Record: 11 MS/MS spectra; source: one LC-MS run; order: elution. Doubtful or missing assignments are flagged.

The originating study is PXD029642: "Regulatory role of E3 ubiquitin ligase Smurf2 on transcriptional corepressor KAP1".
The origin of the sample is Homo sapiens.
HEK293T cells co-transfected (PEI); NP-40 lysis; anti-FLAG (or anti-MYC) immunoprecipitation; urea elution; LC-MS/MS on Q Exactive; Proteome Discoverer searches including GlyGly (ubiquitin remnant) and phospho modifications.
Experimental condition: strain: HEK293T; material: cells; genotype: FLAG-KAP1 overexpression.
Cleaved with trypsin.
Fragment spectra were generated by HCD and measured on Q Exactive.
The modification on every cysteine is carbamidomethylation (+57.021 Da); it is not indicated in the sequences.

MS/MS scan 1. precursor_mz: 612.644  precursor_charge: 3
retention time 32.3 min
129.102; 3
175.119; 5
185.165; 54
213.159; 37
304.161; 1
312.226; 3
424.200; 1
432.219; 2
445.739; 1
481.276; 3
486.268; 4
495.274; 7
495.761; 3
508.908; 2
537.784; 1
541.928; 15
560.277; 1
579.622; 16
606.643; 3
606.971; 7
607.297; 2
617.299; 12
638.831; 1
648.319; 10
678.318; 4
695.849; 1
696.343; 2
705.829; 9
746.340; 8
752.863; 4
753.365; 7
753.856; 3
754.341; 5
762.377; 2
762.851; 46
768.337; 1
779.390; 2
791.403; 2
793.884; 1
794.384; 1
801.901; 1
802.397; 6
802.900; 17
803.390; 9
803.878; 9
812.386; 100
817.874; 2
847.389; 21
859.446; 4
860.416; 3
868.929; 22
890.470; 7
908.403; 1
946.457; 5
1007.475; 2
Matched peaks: {"y1": 175.12, "y2": 304.16, "y3": 432.22, "y4": 560.28, "y5": 617.30, "y6": 746.34, "y7": 847.39, "y7++": 424.20, "y8": 946.46, "y9++": 537.78, "y12++": 705.83, "y13++": 762.85, "y13+++": 508.91, "y14++": 812.39, "y14+++": 541.93, "y15++": 868.93, "y15+++": 579.62, "b2": 213.16, "b3": 312.23, "b7": 762.38, "b8": 890.47, "b8++": 445.74, "b9++": 495.27, "b12++": 638.83, "y13-H2O++": 753.86, "y13-NH3++": 754.34, "y14-H2O++": 803.39, "y14-NH3++": 803.88, "y15-NH3++": 860.42, "b9-H2O++": 486.27, "a2": 185.17, "parent-H2O+++": 606.64, "parent-NH3+++": 606.97}
First choice: VLVNDAQKVTEGQQER and a sodium ion in place of a proton (+21.982 Da), position not fixed by the fragments
Posterior probability: 0.90
Next best: nothing close
Source protein: Transcription intermediary factor 1-beta (TRIM28, Q13263)
Protein positions: 312-327

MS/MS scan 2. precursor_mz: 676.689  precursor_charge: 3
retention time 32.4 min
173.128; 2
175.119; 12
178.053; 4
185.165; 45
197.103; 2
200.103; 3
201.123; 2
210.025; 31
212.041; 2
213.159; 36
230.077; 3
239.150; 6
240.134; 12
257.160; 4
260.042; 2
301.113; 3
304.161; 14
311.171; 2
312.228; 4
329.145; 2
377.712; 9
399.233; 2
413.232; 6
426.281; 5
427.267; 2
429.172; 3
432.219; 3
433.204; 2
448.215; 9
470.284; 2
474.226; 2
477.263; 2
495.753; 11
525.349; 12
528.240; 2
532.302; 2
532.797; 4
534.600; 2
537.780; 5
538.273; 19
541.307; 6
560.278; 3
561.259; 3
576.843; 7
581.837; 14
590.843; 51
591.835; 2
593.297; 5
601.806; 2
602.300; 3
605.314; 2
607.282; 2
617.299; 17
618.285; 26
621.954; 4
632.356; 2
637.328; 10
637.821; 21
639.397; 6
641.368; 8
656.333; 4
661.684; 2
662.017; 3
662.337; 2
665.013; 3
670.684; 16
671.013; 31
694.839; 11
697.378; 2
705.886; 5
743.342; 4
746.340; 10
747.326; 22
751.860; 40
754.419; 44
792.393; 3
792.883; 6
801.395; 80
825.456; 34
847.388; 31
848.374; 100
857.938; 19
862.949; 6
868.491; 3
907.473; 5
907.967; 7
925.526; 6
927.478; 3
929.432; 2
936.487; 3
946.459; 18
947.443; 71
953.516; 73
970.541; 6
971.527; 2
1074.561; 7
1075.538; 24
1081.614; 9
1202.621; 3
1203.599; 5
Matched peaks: {"y1": 175.12, "y2": 304.16, "y3": 432.22, "y4": 560.28, "y5": 617.30, "y6": 746.34, "y7": 847.39, "y8": 946.46, "y9": 1074.56, "y9++": 537.78, "y10": 1202.62, "y10++": 601.81, "y11++": 637.33, "y12++": 694.84, "y13++": 751.86, "y14++": 801.40, "y15++": 857.94, "y16++": 907.47, "y16+++": 605.31, "b4": 426.28, "b5": 525.35, "b6": 639.40, "b7": 754.42, "b7++": 377.71, "b8": 825.46, "b8++": 413.23, "b9": 953.52, "b9++": 477.26, "b10": 1081.61, "b10++": 541.31, "b11++": 590.84, "b12++": 641.37, "b13++": 705.89, "y8-NH3": 929.43, "y10-NH3++": 593.30, "y13-NH3++": 743.34, "y14-H2O++": 792.39, "y14-NH3++": 792.88, "b2-NH3": 197.10, "b9-NH3": 936.49, "b10-H2O++": 532.30, "b10-NH3++": 532.80, "b11-H2O++": 581.84, "b12-H2O++": 632.36, "b13-NH3++": 697.38, "parent-NH3+++": 670.68, "internal VT-CO": 173.13, "internal VL-CO": 185.17, "internal AQ": 200.10, "internal VT": 201.12, "internal VL": 213.16, "internal ND": 230.08, "internal QK": 257.16, "internal NDA": 301.11, "internal VLV": 312.23, "internal VND": 329.15, "internal AQKV": 427.27, "internal NDAQ": 429.17, "parent-NH3+++ isotope": 671.01, "y16++ isotope": 907.97}
First choice: GRVLVNDAQKVTEGQQER via the M+1 peak
Posterior probability: 0.75
Next best: GRVLVNDAQKVTEGQQ(deam)ER 0.10; none of these 0.15
A deamidated peptide is hard to tell from a heavier isotope of the unmodified one.
Source protein: Transcription intermediary factor 1-beta (TRIM28, Q13263)
Protein positions: 310-327

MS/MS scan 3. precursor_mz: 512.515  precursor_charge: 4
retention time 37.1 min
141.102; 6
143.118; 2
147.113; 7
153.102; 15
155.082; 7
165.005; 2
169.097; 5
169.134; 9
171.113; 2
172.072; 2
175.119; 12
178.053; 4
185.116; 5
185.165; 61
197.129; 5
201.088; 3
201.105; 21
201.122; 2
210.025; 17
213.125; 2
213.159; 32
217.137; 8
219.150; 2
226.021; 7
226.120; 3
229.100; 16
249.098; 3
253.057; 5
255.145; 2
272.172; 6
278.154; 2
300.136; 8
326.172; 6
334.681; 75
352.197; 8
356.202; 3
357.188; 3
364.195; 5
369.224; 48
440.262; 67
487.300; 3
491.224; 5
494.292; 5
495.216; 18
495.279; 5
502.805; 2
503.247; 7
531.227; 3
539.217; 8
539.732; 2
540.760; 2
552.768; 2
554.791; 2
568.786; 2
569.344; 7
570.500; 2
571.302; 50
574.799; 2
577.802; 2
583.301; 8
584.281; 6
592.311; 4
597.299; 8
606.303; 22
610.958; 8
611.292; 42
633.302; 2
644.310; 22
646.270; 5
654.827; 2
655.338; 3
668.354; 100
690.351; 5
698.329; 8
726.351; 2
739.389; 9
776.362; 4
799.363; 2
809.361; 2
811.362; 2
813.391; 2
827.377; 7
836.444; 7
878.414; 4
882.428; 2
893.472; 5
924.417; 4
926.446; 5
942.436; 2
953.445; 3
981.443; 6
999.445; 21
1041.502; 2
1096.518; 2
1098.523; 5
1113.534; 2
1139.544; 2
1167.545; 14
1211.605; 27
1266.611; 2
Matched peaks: {"y1": 175.12, "y2": 272.17, "y3": 369.22, "y3++": 185.12, "y4": 440.26, "y5": 571.30, "y6": 668.35, "y6++": 334.68, "y7": 739.39, "y8": 836.44, "y9": 893.47, "y17++": 882.43, "b2": 213.16, "b5": 569.34, "b12": 1211.61, "b12++": 606.30, "b13++": 654.83, "b14++": 690.35, "y2-NH3": 255.15, "y3-NH3": 352.20, "b11-H2O++": 568.79, "b12-H2O++": 597.30, "a2": 185.17, "internal PA-CO": 141.10, "internal VA-CO": 143.12, "internal PG": 155.08, "internal PA": 169.10, "internal VA": 171.11, "internal AE": 201.09, "internal PM-CO": 201.11, "internal GPA": 226.12, "internal PM": 229.10, "internal APM": 300.14, "internal AER": 357.19}
First choice: IVAERPGTNS(fo)TGPAPMAPPR
Posterior probability: 0.30
Next best: IVAERPGT(fo)NSTGPAPMAPPR 0.30; IVAERPGTNST(fo)GPAPMAPPR 0.25
These differ only in where the modification sits.
Source protein: Transcription intermediary factor 1-beta (TRIM28, Q13263)
Protein positions: 408-427

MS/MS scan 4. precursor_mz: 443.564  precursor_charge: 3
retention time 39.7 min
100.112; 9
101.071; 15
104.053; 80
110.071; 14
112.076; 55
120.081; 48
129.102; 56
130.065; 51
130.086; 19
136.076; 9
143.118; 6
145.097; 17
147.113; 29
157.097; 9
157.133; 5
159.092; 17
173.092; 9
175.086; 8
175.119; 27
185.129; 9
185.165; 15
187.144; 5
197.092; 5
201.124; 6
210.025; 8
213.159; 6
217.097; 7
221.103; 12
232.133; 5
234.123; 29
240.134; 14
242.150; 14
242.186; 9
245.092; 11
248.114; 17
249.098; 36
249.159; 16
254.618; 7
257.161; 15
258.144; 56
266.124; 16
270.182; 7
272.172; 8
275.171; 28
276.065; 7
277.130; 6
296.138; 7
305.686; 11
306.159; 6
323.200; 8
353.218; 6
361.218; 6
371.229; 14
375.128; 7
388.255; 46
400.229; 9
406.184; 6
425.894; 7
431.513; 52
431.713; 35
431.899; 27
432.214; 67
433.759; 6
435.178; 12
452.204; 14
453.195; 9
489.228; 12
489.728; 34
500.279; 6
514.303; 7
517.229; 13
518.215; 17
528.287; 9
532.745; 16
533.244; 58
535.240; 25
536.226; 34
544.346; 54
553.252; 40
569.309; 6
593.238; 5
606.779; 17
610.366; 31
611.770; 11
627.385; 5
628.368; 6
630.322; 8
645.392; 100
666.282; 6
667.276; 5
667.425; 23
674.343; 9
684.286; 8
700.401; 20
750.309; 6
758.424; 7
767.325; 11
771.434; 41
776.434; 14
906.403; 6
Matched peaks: {"y1": 147.11, "y2": 275.17, "y3": 388.26, "y4": 544.35, "y5": 645.39, "y5++": 323.20, "y6": 776.43, "b2": 266.12, "b3": 452.20, "b4": 553.25, "b4++": 277.13, "b5": 684.29, "y1-H2O": 129.10, "y1-NH3": 130.09, "y2-H2O": 257.16, "y2-NH3": 258.14, "y3-NH3": 371.23, "y5-H2O": 627.39, "y5-NH3": 628.37, "y6-H2O": 758.42, "b2-H2O": 248.11, "b2-NH3": 249.10, "b3-NH3": 435.18, "b4-H2O": 535.24, "b4-NH3": 536.23, "b5-H2O": 666.28, "b6-H2O": 767.33, "a1": 101.07, "imm(M)": 104.05, "imm(H)": 110.07, "imm(W)": 159.09}
First choice: QHWTMTK(fo)IQK
Posterior probability: 0.90
Next best: nothing close
Chemical formula: C59H93N17O16S
Source protein: Transcription intermediary factor 1-beta (TRIM28, Q13263)
Protein positions: 331-340
Residues whose order the peaks leave open: Q1-H2

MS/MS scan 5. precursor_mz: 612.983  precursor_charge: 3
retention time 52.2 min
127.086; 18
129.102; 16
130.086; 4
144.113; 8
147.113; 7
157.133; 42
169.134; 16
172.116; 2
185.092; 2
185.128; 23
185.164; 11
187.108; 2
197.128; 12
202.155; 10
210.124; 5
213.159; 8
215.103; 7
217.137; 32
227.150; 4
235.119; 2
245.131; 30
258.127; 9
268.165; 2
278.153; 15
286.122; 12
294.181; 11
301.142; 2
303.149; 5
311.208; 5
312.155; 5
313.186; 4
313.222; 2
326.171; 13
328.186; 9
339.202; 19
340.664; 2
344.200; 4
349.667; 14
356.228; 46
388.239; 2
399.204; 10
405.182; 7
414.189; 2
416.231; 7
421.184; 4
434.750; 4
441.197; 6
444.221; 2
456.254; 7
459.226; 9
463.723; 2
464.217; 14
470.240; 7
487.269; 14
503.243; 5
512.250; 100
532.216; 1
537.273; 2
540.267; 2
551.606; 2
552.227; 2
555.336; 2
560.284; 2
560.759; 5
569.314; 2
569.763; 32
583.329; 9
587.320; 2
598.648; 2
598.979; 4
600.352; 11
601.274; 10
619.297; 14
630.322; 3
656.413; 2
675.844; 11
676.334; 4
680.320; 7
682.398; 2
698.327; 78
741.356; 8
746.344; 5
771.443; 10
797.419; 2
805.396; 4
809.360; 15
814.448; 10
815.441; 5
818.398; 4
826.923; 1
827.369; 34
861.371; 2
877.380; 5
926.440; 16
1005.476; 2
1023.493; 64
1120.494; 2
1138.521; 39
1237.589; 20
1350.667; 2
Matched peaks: {"y1": 147.11, "y2": 278.15, "y4": 464.22, "y5": 601.27, "y5++": 301.14, "y6": 698.33, "y6++": 349.67, "y7": 827.37, "y7++": 414.19, "y8": 926.44, "y8++": 463.72, "y9": 1023.49, "y9++": 512.25, "y10": 1138.52, "y10++": 569.76, "y11": 1237.59, "y11++": 619.30, "y12": 1350.67, "y12++": 675.84, "y13++": 741.36, "y14+++": 551.61, "b2": 185.13, "b3": 356.23, "b4": 487.27, "b5": 600.35, "b7": 814.45, "b8++": 456.25, "y1-H2O": 129.10, "y1-NH3": 130.09, "y6-H2O": 680.32, "y6-H2O++": 340.66, "y7-H2O": 809.36, "y7-H2O++": 405.18, "y9-H2O": 1005.48, "y9-H2O++": 503.24, "y10-H2O++": 560.76, "y14-NH3++": 818.40, "b3-NH3": 339.20, "b4-NH3": 470.24, "b5-NH3": 583.33, "b6-NH3": 682.40, "b7-NH3": 797.42, "a2": 157.13, "internal PV-CO": 169.13, "internal IV-CO": 185.16, "internal VD-CO": 187.11, "internal PV": 197.13, "internal IV": 213.16, "internal VD": 215.10, "internal MI-CO": 217.14, "internal PH": 235.12, "internal MI": 245.13, "internal K(carb)M": 303.15, "internal VDP": 312.16, "internal PVE": 326.17, "internal IVD": 328.19, "internal MIV": 344.20, "internal LK(carb)M": 416.23, "internal EPHG": 421.18, "internal DPVE": 441.20, "internal MIVD": 459.23, "internal PHGEM": 552.23, "internal PVEPH": 560.28}
First choice: ALK(carb)MIVDPVEPHGEMK
Posterior probability: 0.80
Next best: (carb)-ALKMIVDPVEPHGEMK 0.10
These differ only in where the modification sits.
Source protein: Transcription intermediary factor 1-beta (TRIM28, Q13263)
Protein positions: 375-390

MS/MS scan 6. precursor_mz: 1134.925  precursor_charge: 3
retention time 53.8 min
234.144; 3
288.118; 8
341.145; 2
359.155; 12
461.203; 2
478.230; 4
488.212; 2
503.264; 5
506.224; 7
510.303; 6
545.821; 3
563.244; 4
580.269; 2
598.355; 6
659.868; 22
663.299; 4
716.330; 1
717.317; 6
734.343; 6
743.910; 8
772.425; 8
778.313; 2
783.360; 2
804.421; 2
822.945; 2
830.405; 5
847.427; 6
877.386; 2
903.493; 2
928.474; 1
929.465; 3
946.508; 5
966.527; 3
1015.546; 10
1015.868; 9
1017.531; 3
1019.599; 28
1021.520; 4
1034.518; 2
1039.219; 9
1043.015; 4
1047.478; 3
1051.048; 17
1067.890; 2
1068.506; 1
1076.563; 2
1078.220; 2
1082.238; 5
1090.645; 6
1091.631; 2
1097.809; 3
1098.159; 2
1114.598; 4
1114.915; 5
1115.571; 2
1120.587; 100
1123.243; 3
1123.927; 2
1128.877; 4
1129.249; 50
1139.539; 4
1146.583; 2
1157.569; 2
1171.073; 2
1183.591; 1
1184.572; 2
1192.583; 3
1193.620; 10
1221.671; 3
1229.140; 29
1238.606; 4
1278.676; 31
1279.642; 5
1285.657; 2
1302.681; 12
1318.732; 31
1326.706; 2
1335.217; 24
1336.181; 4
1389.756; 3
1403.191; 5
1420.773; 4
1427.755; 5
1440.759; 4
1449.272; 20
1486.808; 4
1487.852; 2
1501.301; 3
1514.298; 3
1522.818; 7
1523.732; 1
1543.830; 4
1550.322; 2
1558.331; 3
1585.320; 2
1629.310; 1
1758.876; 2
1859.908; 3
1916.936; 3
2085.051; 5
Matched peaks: {"y2": 234.14, "y6": 598.36, "y10": 1019.60, "y10++": 510.30, "y11": 1090.65, "y11++": 545.82, "y12": 1221.67, "y13": 1318.73, "y13++": 659.87, "y14": 1389.76, "y15": 1486.81, "y15++": 743.91, "y16": 1543.83, "y16++": 772.43, "y17++": 822.95, "y22++": 1051.05, "y24++": 1193.62, "y25++": 1229.14, "y26++": 1278.68, "y27++": 1335.22, "y28++": 1420.77, "y29++": 1449.27, "y30++": 1522.82, "y31++": 1558.33, "y31+++": 1039.22, "y32+++": 1082.24, "b3": 288.12, "b4": 359.16, "b5": 506.22, "b6": 563.24, "b7": 734.34, "b8": 847.43, "b9": 946.51, "b10": 1017.53, "b11": 1146.58, "b12": 1302.68, "b17": 1758.88, "b18": 1859.91, "b19": 1916.94, "b21": 2085.05, "b21++": 1043.02, "b24++": 1192.58, "b28++": 1403.19, "b32++": 1585.32, "y23-NH3++": 1120.59, "y27-NH3++": 1326.71, "y29-NH3++": 1440.76, "y30-NH3++": 1514.30, "b4-H2O": 341.15, "b5-H2O": 488.21, "b7-H2O": 716.33, "b7-NH3": 717.32, "b8-NH3": 830.41, "b9-H2O": 928.47, "b9-NH3": 929.47, "b12-NH3": 1285.66, "b21-NH3++": 1034.52, "b24-H2O++": 1183.59, "a5": 478.23, "parent-NH3+++": 1129.25}
First choice: SAEAFGK(carb)IVAERPGTNSTGPAPMAPPRAPGPLSK
Posterior probability: 0.90
Next best: nothing close
Chemical formula: C148H240N44O46S
Source protein: Transcription intermediary factor 1-beta (TRIM28, Q13263)
Protein positions: 401-434
Residues whose order the peaks leave open: S1-A2, P13-S17, P25-A28, P29-L32, S33-K34

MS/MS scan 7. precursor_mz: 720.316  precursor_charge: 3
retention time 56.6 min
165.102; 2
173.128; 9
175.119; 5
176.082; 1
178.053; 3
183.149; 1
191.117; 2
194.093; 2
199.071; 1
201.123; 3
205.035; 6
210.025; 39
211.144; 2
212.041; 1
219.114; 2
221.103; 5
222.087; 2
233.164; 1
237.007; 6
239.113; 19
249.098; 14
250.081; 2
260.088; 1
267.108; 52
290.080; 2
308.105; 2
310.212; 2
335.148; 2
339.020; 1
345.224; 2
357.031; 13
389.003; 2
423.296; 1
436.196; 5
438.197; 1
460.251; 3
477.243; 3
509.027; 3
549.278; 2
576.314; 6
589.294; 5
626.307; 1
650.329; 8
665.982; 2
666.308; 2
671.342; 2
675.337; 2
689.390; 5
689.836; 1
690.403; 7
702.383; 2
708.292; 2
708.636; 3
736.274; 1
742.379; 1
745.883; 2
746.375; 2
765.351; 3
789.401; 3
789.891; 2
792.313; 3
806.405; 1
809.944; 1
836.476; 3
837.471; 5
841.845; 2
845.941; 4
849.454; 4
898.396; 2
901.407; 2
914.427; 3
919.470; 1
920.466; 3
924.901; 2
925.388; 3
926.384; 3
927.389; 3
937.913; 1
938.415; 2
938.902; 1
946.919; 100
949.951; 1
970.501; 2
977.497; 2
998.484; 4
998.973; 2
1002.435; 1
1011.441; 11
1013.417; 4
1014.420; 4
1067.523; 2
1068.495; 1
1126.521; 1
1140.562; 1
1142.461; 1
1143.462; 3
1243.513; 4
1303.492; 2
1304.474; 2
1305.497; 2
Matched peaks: {"y1": 175.12, "y2": 335.15, "y3": 436.20, "y4": 549.28, "y5": 650.33, "y6": 765.35, "y7": 925.39, "y12++": 792.31, "y13++": 841.85, "y14++": 898.40, "y15++": 946.92, "y16++": 1011.44, "b2": 267.11, "b4": 477.24, "b5": 576.31, "b6": 689.39, "b7": 836.48, "y15-H2O++": 937.91, "y15-NH3++": 938.42, "y16-H2O++": 1002.44, "b2-H2O": 249.10, "a2": 239.11, "internal PL-CO": 183.15, "internal PL": 211.14, "internal FC": 308.11, "internal PLV": 310.21, "internal PLVL": 423.30, "y7 isotope": 926.38, "y7 2nd isotope": 927.39}
First choice: HEPLVLFCESCDTLTCR and a sodium ion in place of a proton (+21.982 Da), position not fixed by the fragments
Posterior probability: 0.90
Next best: nothing close
Source protein: Transcription intermediary factor 1-beta (TRIM28, Q13263)
Protein positions: 214-230

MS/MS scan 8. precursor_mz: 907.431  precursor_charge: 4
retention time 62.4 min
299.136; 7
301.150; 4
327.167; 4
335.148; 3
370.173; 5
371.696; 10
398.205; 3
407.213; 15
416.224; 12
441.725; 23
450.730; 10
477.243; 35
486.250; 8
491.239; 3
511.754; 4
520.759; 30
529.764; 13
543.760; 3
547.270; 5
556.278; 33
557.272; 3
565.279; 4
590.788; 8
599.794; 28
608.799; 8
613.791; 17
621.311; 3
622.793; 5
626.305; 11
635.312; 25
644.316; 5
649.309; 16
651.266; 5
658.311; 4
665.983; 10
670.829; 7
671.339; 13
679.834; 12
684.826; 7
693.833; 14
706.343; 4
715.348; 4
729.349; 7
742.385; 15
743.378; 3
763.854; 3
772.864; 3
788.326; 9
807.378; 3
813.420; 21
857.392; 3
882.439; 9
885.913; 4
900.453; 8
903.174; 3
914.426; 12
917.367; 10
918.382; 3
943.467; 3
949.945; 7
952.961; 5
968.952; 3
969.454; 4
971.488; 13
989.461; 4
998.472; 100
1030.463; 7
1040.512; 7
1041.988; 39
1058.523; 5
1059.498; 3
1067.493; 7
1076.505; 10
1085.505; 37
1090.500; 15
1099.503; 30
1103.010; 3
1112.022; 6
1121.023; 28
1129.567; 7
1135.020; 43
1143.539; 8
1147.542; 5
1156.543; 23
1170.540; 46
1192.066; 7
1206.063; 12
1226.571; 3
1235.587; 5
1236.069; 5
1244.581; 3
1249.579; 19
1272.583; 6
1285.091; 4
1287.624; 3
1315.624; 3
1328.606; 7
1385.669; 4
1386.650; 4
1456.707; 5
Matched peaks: {"y2": 335.15, "y4": 491.24, "y5": 651.27, "y6": 788.33, "y7": 917.37, "y8": 1030.46, "y9": 1143.54, "y10": 1272.58, "y11": 1385.67, "y12": 1456.71, "y16++": 885.91, "y17++": 914.43, "y18++": 949.95, "y19++": 998.47, "y19+++": 665.98, "y20++": 1041.99, "y21++": 1085.51, "y22++": 1121.02, "y23++": 1156.54, "y24++": 1192.07, "y25++": 1249.58, "y26++": 1285.09, "y27++": 1328.61, "b4": 416.22, "b7": 671.34, "b8": 742.39, "b8++": 371.70, "b9": 813.42, "b9++": 407.21, "b10": 900.45, "b10++": 450.73, "b11": 971.49, "b11++": 486.25, "b12": 1058.52, "b12++": 529.76, "b13": 1129.57, "b13++": 565.28, "b14": 1244.58, "b14++": 622.79, "b15": 1315.62, "b15++": 658.31, "b16": 1386.65, "b16++": 693.83, "b17++": 729.35, "b18++": 772.86, "y19-H2O++": 989.46, "y21-H2O++": 1076.51, "y22-H2O++": 1112.02, "y23-H2O++": 1147.54, "b7-H2O++": 327.17, "b9-H2O++": 398.21, "b10-H2O": 882.44, "b10-H2O++": 441.73, "b11-H2O++": 477.24, "b12-H2O": 1040.51, "b12-H2O++": 520.76, "b13-H2O++": 556.28, "b14-H2O": 1226.57, "b14-H2O++": 613.79, "b15-H2O++": 649.31, "b16-H2O++": 684.83, "b18-H2O++": 763.85, "b19-H2O++": 807.38, "a15": 1287.62, "parent-NH3++++": 903.17, "internal SAAA": 301.15}
First choice: RSTAPSAAASASAS(fo)AAASSPAGGGAEALELLEHCGVCR
Posterior probability: 0.90
Next best: nothing close
Chemical formula: C146H240N48O56S2
Source protein: Transcription intermediary factor 1-beta (TRIM28, Q13263)
Protein positions: 32-69
Residues whose order the peaks leave open: R1-A4, P5-A7, G23-E26, G35-V36, C37-R38

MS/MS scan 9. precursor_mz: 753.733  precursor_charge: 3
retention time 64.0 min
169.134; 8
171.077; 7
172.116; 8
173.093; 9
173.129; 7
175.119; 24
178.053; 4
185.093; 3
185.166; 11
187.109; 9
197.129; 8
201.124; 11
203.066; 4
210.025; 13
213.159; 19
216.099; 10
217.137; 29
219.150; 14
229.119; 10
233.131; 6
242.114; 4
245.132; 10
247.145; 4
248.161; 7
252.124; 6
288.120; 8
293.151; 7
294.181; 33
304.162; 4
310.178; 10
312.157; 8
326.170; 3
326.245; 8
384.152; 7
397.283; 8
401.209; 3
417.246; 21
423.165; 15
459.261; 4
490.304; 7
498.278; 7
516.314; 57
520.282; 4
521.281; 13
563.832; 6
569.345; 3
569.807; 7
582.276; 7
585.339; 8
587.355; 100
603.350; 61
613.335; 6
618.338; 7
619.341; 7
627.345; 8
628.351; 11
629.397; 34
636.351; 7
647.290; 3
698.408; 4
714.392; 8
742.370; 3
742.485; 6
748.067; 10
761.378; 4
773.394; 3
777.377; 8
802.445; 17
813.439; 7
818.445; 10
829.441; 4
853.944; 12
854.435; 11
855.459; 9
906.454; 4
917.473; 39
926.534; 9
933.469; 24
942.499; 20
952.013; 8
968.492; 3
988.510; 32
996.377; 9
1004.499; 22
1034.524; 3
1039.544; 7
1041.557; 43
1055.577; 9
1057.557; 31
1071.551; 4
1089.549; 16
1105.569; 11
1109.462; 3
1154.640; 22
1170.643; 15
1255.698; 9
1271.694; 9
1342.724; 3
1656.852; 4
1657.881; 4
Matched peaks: none made
First choice: no peptide assigned

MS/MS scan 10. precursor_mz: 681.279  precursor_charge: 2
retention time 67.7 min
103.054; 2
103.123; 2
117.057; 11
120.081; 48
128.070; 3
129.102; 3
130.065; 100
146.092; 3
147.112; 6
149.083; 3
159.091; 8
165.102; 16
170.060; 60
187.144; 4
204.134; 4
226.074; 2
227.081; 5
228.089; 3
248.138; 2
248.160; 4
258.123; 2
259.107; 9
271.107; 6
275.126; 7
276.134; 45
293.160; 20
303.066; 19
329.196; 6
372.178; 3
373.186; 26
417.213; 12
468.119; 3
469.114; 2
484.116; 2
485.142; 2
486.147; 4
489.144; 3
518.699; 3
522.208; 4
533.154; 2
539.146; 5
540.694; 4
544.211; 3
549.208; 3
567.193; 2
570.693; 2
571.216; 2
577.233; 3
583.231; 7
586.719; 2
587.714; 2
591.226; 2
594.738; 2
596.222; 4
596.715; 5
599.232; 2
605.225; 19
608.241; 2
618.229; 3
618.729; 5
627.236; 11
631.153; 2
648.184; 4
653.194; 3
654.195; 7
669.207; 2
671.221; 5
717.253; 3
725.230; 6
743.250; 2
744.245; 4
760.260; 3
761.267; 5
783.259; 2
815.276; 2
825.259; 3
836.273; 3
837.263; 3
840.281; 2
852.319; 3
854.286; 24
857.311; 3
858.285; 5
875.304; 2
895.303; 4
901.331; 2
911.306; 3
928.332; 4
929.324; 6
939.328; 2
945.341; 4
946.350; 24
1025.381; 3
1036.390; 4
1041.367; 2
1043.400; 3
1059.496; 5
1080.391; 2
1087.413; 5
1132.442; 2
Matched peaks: {"y1": 147.11, "y2": 248.16, "b2": 276.13, "y1-H2O": 129.10, "y3-NH3": 417.21, "y9-NH3++": 599.23, "b2-H2O": 258.12, "b2-NH3": 259.11, "b5-H2O": 725.23, "a2": 248.14, "imm(F)": 120.08, "imm(W)": 159.09}
First choice: FQWDLNAWTK with an iron(III) ion in place of three protons (+52.911 Da); the site is not settled
Posterior probability: 0.55
Next best: none of these 0.45

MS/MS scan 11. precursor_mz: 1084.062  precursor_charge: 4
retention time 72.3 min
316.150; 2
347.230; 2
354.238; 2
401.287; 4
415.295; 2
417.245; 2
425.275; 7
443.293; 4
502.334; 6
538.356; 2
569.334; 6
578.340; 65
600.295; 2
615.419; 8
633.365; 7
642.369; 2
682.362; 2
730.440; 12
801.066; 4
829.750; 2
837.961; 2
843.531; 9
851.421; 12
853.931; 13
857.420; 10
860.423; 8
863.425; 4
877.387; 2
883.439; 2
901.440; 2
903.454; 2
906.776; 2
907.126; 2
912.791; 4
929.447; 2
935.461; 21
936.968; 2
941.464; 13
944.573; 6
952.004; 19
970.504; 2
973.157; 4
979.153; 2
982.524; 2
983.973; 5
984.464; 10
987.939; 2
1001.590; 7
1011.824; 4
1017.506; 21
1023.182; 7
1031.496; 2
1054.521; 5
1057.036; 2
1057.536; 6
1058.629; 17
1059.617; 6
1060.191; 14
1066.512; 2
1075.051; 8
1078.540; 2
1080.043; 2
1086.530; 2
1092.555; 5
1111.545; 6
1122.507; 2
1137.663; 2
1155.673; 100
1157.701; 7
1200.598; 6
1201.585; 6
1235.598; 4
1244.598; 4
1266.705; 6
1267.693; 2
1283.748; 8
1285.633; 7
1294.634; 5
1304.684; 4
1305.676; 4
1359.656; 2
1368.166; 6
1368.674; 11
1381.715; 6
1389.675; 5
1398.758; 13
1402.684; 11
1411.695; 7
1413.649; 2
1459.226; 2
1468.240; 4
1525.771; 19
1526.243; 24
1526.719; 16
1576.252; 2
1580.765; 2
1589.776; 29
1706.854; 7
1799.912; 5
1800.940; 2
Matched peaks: {"y3": 401.29, "y4": 502.33, "y5": 615.42, "y6": 730.44, "y7": 843.53, "y8": 944.57, "y9": 1001.59, "y10": 1058.63, "y11": 1155.67, "y11++": 578.34, "y12": 1283.75, "y12++": 642.37, "y13": 1398.76, "b3": 354.24, "b4": 425.28, "b5": 538.36, "b8": 982.52, "b9": 1111.55, "b17++": 1057.04, "b18++": 1092.56, "b20++": 1200.60, "b21+++": 829.75, "b22++": 1294.63, "b22+++": 863.43, "b23++": 1368.17, "b24++": 1411.70, "b24+++": 941.46, "b25++": 1468.24, "b25+++": 979.15, "b26++": 1525.77, "b26+++": 1017.51, "b27++": 1589.78, "b27+++": 1060.19, "y11-H2O": 1137.66, "y11-H2O++": 569.33, "y12-NH3": 1266.71, "y12-H2O++": 633.37, "y13-NH3": 1381.72, "b21-NH3++": 1235.60, "b22-H2O++": 1285.63, "b23-NH3++": 1359.66, "b24-H2O++": 1402.68, "b25-H2O++": 1459.23, "b27-H2O++": 1580.77, "internal SLD": 316.15, "b23++ isotope": 1368.67}
First choice: (fo)-VLLALFCHEPCRPLHQLATDSTFSLDQPGGTLDLTLIR
Posterior probability: 0.70
Next best: none of these 0.30